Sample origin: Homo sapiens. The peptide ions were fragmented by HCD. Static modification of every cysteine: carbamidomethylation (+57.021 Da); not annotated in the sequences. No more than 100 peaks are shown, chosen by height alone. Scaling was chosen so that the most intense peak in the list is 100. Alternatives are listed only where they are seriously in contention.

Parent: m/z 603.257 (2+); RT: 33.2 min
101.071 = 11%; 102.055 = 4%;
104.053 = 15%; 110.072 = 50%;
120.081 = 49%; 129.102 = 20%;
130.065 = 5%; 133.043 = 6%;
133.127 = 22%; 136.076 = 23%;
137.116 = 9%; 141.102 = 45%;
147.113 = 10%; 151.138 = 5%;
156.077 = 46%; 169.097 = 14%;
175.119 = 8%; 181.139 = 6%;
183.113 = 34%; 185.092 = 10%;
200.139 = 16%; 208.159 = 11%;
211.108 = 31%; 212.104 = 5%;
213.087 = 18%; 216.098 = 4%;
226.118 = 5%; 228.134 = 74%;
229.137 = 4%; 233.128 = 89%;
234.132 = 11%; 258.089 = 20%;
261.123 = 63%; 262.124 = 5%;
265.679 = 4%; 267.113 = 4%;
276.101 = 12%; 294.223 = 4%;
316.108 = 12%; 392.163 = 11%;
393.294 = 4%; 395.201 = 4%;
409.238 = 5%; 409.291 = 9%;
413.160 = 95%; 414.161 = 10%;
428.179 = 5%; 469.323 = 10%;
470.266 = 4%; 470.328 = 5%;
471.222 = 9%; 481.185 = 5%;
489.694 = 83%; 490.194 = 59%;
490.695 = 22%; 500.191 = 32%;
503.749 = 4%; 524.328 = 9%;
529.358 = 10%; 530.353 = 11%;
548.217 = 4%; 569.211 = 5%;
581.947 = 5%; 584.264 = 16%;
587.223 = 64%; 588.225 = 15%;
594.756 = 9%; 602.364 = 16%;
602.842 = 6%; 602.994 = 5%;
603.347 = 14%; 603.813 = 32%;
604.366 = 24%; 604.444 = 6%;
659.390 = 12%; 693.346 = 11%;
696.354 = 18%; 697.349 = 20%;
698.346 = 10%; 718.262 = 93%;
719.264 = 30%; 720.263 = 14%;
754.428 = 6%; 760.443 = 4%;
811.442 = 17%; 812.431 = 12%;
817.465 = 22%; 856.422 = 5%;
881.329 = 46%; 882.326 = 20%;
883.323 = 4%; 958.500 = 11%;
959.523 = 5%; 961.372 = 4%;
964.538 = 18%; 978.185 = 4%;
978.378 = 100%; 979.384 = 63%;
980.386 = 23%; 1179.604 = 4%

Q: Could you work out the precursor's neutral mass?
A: The calculation (m/z − 1.00728) × 2 returns 1204.499 Da.

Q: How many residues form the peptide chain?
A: 10 residues long.

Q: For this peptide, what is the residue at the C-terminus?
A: Histidine, written H.

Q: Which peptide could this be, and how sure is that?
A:
#1 INPYMSSPCH (prob. 99%)

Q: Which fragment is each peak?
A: 104.053 (imm(M)); 110.072 (imm(H)); 133.043 (imm(C(cam))); 136.076 (imm(Y)); 156.077 (y1); 185.092 (internal SP); 200.139 (a2); 211.108 (b2-NH3); 212.104 (internal NP); 228.134 (b2); 229.137 (b2 13C); 233.128 (internal PY-CO); 234.132 (internal PY-CO 13C); 258.089 (internal PC); 261.123 (internal PY); 262.124 (internal PY 13C); 316.108 (y2); 392.163 (internal PYM); 413.160 (y3); 414.161 (y3 13C); 471.222 (b4-NH3); 489.694 (y8 2+); 490.194 (y8 2+ 13C); 490.695 (y8 2+ 13C2); 500.191 (y4); 569.211 (y5-H2O); 587.223 (y5); 588.225 (y5 13C); 718.262 (y6); 719.264 (y6 13C); 720.263 (y6 13C2); 881.329 (y7); 882.326 (y7 13C); 883.323 (y7 13C2); 978.378 (y8); 979.384 (y8 13C); 980.386 (y8 13C2)

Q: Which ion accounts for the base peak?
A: m/z 978.378 is y8: the last 8 residues (PYMSSPCH), charge 1+.

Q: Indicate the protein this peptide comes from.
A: Large ribosomal subunit protein uL22 (RPL17, P18621), residues 136 to 145.